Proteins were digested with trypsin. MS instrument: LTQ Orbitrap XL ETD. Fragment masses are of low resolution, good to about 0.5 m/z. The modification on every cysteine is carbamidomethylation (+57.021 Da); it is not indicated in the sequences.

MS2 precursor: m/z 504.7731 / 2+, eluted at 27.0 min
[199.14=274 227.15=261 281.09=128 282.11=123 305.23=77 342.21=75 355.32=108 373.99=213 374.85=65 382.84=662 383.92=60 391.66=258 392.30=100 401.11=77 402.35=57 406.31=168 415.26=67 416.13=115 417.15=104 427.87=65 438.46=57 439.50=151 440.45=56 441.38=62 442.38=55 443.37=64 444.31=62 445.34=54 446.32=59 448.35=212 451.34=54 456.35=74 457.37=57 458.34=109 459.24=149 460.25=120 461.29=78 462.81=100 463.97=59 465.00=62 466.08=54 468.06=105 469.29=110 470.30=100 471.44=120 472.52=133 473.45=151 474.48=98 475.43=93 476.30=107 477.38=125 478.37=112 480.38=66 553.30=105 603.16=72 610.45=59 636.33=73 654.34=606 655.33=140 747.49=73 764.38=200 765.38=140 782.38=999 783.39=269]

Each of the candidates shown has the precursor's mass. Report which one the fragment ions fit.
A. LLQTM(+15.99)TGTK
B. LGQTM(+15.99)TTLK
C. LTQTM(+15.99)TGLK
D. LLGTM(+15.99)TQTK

It's A: LLQTM(+15.99)TGTK.

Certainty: 99%
Peak labels:
a2: 199.14
b2: 227.15
y3: 305.23
b3: 355.32
y7-H2O 2+: 382.84
y7 2+: 391.66
y4: 406.31
y8 2+: 448.35
b4: 456.35
y5: 553.30
y6-H2O: 636.33
y6: 654.34
y6 iso1: 655.33
y7-H2O: 764.38
y7: 782.38
y7 iso1: 783.39